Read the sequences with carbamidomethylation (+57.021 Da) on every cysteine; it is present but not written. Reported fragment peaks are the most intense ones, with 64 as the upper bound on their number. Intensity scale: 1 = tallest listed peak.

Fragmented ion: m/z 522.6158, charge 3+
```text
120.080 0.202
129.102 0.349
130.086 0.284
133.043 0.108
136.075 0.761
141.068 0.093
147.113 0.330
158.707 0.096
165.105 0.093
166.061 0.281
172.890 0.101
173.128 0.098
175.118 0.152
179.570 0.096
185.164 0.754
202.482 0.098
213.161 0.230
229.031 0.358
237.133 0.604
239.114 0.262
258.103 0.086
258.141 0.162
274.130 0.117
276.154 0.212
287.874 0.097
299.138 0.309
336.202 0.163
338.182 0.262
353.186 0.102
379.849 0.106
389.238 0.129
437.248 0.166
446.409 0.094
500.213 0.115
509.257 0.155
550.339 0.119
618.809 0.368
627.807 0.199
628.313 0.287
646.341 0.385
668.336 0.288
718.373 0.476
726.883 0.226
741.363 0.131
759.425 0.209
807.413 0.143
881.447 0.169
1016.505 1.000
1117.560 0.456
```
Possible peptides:
* IVVHTPCIEQLEK (0.99)
PTMs: only the fixed ones
Theoretical neutral mass: 1564.8283 Da
Intensity explained: 69%
Bond coverage: 10 of 12
Protein's organism: Homo sapiens
Fragment assignments: 129.102 -> y1-H2O | 130.086 -> y1-NH3 | 133.043 -> immonium C(cam) | 147.113 -> y1 | 185.164 -> a2 | 213.161 -> b2 | 237.133 -> int. VH | 239.114 -> int. HT | 258.141 -> y2-H2O | 276.154 -> y2 | 336.202 -> int. VVH | 338.182 -> int. VHT | 389.238 -> y3 | 437.248 -> int. VVHT | 550.339 -> b5 | 618.809 -> y10-H2O^2 | 627.807 -> y10^2 | 628.313 -> y10^2+i | 646.341 -> y5 | 668.336 -> y11-H2O^2 | 718.373 -> y12-NH3^2 | 726.883 -> y12^2 | 741.363 -> int. PCIEQL | 759.425 -> y6 | 807.413 -> b7 | 1016.505 -> y8 | 1117.560 -> y9

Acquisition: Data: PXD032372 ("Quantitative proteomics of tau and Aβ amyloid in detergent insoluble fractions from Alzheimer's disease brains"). This one is from Homo sapiens. Sarkosyl-insoluble pellets from frontal cortex of Alzheimer's disease brains were analysed by quantitative proteomics to measure amyloid-beta and tau peptides and their modifications. All runs are from AD brains; there is no control group. Digestion of the proteins employed trypsin. Precursors were fragmented using HCD; instrument: Orbitrap Eclipse.